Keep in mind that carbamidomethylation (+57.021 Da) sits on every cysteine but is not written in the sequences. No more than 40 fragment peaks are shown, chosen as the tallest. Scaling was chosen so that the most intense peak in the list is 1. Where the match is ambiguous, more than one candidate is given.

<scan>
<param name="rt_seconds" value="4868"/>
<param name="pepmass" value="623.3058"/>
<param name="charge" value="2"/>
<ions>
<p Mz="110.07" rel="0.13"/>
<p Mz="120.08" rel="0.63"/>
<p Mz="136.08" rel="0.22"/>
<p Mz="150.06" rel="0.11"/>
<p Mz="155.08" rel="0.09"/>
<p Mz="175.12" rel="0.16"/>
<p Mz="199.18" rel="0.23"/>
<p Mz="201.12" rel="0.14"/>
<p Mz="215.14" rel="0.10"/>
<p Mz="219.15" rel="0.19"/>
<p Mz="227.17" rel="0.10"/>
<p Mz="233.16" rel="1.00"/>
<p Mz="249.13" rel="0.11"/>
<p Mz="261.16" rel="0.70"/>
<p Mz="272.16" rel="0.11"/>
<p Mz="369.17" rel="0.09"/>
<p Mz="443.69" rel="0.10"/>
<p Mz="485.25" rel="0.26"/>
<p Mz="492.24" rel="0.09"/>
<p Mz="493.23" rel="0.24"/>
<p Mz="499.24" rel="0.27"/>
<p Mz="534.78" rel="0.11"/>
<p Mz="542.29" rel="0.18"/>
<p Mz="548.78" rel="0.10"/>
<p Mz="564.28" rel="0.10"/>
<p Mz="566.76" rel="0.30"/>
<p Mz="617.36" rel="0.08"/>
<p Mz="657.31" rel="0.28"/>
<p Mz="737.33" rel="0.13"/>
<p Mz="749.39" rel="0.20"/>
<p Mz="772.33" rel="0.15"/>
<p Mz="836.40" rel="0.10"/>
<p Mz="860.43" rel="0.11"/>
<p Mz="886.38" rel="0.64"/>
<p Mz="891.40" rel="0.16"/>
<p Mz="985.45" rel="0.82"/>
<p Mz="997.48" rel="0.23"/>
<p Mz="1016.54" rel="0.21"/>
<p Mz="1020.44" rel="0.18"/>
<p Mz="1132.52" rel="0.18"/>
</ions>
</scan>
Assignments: 110.07 (imm(H)), 120.08 (imm(F)), 150.06 (y1+), 233.16 (a2+), 249.13 (y2+), 261.16 (b2+), 443.69 (y7++), 493.23 (y8++), 499.24 (b8++), 542.29 (y4+), 548.78 (b9++), 566.76 (y9++), 657.31 (y5+), 772.33 (y6+), 860.43 (b7+), 886.38 (y7+), 985.45 (y8+), 997.48 (b8+), 1132.52 (y9+)
First choice: IFVNDDRHVM
ID confidence: 0.99
Runners-up: none
Modified residues: none
Theoretical neutral mass: 1244.5972 Da
Precursor error: -0.1 ppm
Matched intensity: 67%
Precursor neutral mass: 1244.597 Da

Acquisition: Species of origin: Homo sapiens. Conditions of this sample: material: colorectal tissue, microdissected cells (FFPE); clinical group: cancer. Note that fragmentation was by HCD.